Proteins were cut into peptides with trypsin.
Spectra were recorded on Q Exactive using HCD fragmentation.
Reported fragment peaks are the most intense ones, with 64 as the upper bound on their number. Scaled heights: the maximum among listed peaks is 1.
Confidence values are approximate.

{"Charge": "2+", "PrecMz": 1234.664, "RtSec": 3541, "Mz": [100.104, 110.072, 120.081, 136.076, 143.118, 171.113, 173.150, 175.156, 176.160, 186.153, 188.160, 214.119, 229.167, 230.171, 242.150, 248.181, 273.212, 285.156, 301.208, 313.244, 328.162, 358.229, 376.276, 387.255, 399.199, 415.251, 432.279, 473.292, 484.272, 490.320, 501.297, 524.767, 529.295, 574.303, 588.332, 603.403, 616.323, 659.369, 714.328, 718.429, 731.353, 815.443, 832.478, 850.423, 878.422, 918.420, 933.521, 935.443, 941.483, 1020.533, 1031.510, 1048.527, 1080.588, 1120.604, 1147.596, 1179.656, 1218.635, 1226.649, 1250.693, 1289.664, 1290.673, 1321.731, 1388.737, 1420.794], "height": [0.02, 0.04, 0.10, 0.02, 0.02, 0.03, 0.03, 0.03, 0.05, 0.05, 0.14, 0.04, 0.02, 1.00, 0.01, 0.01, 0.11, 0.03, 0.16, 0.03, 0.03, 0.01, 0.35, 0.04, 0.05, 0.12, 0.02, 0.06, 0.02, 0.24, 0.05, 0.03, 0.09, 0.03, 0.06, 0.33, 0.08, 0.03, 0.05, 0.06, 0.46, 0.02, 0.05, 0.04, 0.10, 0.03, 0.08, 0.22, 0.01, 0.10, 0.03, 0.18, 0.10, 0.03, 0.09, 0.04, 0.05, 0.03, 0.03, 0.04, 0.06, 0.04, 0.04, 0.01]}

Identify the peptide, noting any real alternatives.
1) [TMT6plex]-ANNSDFGLVAAVFTNDINK[TMT6plex] - 0.99

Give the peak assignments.
y1 376.276
y2 490.320
y3 603.403
y4 718.429
y5 832.478
y6 933.521
y7 1080.588
y8 1179.656
y9 1250.693
y10 1321.731
y11 1420.794
b1 301.208
b2 415.251
b3 529.295
b4 616.323
b5 731.353
b6 878.422
b7 935.443
b8 1048.527
b9 1147.596
b10 1218.635
b11 1289.664
b12 1388.737
y2-17 473.292
y5-17 815.443
b5-17 714.328
b7-17 918.420
a1 273.212
a2 387.255
a3 501.297
a4 588.332
a6 850.423
a8 1020.533
int GL-28 143.118
int GL 171.113
int VAA 242.150
immonium F 120.081
cleaved tag 230.171
b11 isotope 1290.673

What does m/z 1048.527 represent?
m/z 1048.527 represents b8, namely the first 8 residues (ANNSDFGL), charge 1+.

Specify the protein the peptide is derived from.
Retinal dehydrogenase 2 (Aldh1a2, Q62148), residues 438 to 456.

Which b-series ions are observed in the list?
b1, b2, b3, b4, b5, b6, b7, b8, b9, b10, b11 and b12.